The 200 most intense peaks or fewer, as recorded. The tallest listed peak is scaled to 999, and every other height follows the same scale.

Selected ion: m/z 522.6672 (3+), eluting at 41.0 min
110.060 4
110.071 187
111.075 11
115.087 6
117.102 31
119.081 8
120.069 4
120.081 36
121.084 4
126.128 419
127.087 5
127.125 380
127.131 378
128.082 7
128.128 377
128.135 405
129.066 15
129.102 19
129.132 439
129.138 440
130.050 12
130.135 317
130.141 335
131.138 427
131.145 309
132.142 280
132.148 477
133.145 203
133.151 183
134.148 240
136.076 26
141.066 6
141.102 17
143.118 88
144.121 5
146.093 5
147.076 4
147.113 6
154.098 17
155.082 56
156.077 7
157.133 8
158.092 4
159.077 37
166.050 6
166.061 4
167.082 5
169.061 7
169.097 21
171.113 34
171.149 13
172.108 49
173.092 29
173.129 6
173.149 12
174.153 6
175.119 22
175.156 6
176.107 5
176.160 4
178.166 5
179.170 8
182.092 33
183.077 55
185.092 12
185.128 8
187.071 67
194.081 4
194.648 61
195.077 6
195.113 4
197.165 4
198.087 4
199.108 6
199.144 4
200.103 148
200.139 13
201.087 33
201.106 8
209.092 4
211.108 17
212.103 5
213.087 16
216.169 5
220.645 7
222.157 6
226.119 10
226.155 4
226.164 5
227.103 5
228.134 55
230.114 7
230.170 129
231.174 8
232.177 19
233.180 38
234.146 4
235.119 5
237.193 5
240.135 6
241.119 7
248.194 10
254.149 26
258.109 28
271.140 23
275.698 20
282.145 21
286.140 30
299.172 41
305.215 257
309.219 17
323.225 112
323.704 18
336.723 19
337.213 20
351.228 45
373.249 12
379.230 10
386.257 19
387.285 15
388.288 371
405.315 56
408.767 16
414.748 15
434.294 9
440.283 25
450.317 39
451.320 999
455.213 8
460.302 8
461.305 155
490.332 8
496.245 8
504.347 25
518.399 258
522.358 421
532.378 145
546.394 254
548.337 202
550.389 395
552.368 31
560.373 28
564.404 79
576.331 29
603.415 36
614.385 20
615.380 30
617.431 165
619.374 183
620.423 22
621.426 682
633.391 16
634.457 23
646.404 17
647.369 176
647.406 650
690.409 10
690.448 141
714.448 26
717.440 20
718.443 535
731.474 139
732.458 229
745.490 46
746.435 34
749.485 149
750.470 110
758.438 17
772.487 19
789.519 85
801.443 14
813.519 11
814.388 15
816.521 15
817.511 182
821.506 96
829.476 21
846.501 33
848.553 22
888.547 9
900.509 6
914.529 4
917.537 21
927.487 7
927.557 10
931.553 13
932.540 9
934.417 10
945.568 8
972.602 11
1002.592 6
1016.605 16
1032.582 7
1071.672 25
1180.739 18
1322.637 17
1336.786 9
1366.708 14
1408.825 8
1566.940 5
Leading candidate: VK[TMTpro]DAVQAVK[TMTpro] (confidence 99%)
Modified residues: a TMTpro tag on K2 and a TMTpro tag on K9
Error: -0.0 ppm
Cleavages seen: 7 of 8
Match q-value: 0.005
Annotated peaks: 126.128 -> reporter; 127.125 -> reporter; 127.131 -> reporter; 128.128 -> reporter; 128.135 -> reporter; 129.132 -> reporter; 129.138 -> reporter; 130.135 -> reporter; 130.141 -> reporter; 131.138 -> reporter; 131.145 -> reporter; 132.142 -> reporter; 132.148 -> reporter; 133.145 -> reporter; 133.151 -> reporter; 134.148 -> reporter; 143.118 -> internal AV-CO; 144.121 -> internal AV-CO isotope; 159.077 -> internal DA-CO; 171.113 -> internal AV; 172.108 -> internal QA-CO; 187.071 -> internal DA; 200.103 -> internal QA; 200.139 -> internal VQ-CO; 201.106 -> internal QA isotope; 226.164 -> y1++; 228.134 -> internal VQ; 275.698 -> y2++; 286.140 -> internal DAV; 299.172 -> internal AVQ; 305.215 -> intact tag; 434.294 -> y1-NH3; 451.320 -> y1; 460.302 -> y6++; 532.378 -> b2; 548.337 -> internal K[TMTpro]D; 550.389 -> y2; 603.415 -> y3-H2O; 619.374 -> internal K[TMTpro]DA; 621.426 -> y3; 647.406 -> b3; 690.448 -> a4; 718.443 -> b4; 731.474 -> y4-H2O; 732.458 -> y4-NH3; 749.485 -> y4; 789.519 -> a5; 817.511 -> b5; 848.553 -> y5; 927.557 -> b6-H2O; 945.568 -> b6; 1016.605 -> b7

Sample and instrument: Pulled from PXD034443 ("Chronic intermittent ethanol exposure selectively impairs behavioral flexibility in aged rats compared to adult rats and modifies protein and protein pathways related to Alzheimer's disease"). Organism(s): Rattus norvegicus. Sample conditions: material: hippocampus; time: young adult (8 weeks old at start); tmt mix: ethanol gavage and water gavage rats; fraction: 4. The peptides result from digestion with trypsin. Recorded on Q Exactive HF.